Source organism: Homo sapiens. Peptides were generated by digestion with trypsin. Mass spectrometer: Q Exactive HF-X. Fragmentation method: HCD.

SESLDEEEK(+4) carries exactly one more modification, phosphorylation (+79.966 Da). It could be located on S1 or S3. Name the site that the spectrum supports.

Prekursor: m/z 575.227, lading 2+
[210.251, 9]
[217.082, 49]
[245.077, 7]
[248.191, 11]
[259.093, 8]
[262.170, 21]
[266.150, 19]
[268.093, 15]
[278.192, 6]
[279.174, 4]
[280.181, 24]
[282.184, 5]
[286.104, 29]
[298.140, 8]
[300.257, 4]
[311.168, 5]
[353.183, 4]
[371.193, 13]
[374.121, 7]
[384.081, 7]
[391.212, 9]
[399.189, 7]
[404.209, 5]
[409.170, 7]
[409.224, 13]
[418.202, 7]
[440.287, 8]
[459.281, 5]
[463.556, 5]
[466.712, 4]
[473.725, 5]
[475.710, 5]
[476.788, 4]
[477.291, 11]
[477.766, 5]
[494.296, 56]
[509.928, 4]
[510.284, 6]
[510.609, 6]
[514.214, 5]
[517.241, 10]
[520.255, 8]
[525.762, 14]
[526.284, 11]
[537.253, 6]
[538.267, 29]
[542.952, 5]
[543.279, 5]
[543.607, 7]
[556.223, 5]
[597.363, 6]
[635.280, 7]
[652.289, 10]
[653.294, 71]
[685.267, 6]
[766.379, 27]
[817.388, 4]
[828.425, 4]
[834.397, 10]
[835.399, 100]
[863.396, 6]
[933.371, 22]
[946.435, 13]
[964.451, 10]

The peptide is SES(ph)LDEEEK(+4); the site is S3. Localization to S3 is in line with b2 at 217.082 and y7 at 933.371; localization to S1 is not.

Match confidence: 99%
Annotated peaks: 217.082 (b2); 245.077 (int(DE)); 259.093 (int(EE)); 262.170 (y2-H2O); 280.181 (y2); 286.104 (b3-H3PO4); 374.121 (int(DEE)); 384.081 (b3); 391.212 (y3-H2O); 399.189 (b4-H3PO4); 409.224 (y3); 418.202 (y7-H3PO4^2); 514.214 (b5-H3PO4); 520.255 (y4-H2O); 538.267 (y4); 635.280 (y5-H2O); 653.294 (y5); 766.379 (y6); 835.399 (y7-H3PO4); 933.371 (y7); 964.451 (y8-H3PO4)